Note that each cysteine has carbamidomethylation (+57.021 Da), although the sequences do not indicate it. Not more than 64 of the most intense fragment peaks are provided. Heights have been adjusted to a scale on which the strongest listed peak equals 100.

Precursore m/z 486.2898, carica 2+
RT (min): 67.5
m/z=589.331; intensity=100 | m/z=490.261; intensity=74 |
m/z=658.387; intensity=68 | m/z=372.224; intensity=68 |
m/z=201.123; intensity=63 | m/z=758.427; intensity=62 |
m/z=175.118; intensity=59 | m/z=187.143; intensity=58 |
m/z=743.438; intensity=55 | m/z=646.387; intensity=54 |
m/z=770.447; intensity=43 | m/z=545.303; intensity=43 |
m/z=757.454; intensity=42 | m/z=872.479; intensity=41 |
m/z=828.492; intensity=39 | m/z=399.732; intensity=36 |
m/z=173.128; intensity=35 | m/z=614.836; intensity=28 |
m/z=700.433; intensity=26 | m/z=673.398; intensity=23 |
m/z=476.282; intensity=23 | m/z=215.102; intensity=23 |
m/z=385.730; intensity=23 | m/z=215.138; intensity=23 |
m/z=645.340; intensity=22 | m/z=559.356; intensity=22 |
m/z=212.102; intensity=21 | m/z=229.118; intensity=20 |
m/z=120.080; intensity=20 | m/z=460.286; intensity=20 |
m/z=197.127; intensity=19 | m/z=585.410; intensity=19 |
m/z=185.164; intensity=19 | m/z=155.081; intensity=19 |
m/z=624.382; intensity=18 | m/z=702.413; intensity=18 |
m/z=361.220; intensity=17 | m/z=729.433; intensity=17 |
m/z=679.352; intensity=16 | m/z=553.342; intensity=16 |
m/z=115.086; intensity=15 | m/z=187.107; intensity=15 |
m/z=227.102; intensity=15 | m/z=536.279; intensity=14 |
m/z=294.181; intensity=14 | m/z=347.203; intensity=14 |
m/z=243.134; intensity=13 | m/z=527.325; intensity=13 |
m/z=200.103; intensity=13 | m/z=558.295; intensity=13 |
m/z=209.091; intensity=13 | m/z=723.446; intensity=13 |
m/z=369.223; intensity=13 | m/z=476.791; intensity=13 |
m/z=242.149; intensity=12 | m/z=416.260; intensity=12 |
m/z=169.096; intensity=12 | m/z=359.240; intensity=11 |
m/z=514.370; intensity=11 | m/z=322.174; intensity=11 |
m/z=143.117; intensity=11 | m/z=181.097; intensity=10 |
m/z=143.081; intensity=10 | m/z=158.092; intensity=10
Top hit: SIPNVLATR at M+1
Confidence: 90%
Other contenders: n/a
PTMs: none | Formula: C42H75N13O13 | Explained intensity: 18% | Measured neutral mass: 970.565 Da (M+1 peak) | Stretches of unproven order: S1-I2, A7-T8
Identified fragments:
158.09: y1-NH3
173.13: a2
175.12: y1
201.12: b2
347.20: y3
385.73: y7^2+
460.29: y4
559.36: y5
673.40: y6
770.45: y7
Probably mixed in: AAGADALIIR, charge 2, m/z 485.79; its peaks: b2 143.08, b3 200.10, y4 514.37, y5 585.41, y6 700.43, y8 828.49

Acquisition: The sample was obtained from Mycobacterium tuberculosis H37Rv. The digesting enzyme was trypsin. The instrument in this experiment was Orbitrap Eclipse.